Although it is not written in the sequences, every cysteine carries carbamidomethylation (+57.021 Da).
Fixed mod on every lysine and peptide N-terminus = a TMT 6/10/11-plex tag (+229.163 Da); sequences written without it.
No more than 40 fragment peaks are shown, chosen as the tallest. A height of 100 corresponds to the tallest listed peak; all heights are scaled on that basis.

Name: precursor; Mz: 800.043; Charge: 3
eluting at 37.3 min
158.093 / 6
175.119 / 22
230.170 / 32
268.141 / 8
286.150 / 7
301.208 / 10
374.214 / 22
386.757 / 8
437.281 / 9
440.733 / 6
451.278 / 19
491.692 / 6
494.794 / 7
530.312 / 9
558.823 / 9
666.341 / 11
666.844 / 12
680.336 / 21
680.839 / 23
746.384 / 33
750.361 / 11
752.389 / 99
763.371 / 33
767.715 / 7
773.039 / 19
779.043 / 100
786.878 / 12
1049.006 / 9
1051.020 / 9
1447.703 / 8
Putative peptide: AGKGESAGY[+79.9663]M[+15.9949]EPYEAQR
Est. probability: 99%
PTMs: phosphorylation on Y9 and oxidation on M10 | Chemical formula: C94[13C]8H159N24[15N]2O36PS | Source protein: SH2 domain-containing adapter protein B (SHB, Q15464) | Location: 260-276 | Species: Homo sapiens | Measured neutral mass: 2397.107 Da | Residues whose order the peaks leave open: G2-G4, M10-E11, P12-E14, A15-Q16
Ion assignments:
158.093 / 6 "y1-NH3+"
175.119 / 22 "y1+"
230.170 / 32 "tag ion"
268.141 / 8 "unassigned"
286.150 / 7 "y2-NH3+"
301.208 / 10 "b1+"
374.214 / 22 "y3+"
386.757 / 8 "b4++"
437.281 / 9 "unassigned"
440.733 / 6 "unassigned"
451.278 / 19 "b5++"
491.692 / 6 "unassigned"
494.794 / 7 "b6++"
530.312 / 9 "b7++"
558.823 / 9 "b8++"
666.341 / 11 "unassigned"
666.844 / 12 "unassigned"
680.336 / 21 "b9++"
680.839 / 23 "b9++ M+1"
746.384 / 33 "unassigned"
750.361 / 11 "unassigned"
752.389 / 99 "unassigned"
763.371 / 33 "y6+"
767.715 / 7 "unassigned"
773.039 / 19 "unassigned"
779.043 / 100 "unassigned"
786.878 / 12 "unassigned"
1049.006 / 9 "unassigned"
1051.020 / 9 "unassigned"
1447.703 / 8 "unassigned"

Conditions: The material is from Homo sapiens. Recorded for this sample: material: epithelial cells; health: HER2-positive breast cancer; extract: phosphotyrosine immunoprecipitation and IMAC phosphopeptide enrichment. The protein sample was treated with trypsin for digestion. The mass spectrometer used was Q Exactive, with HCD as the fragmentation method.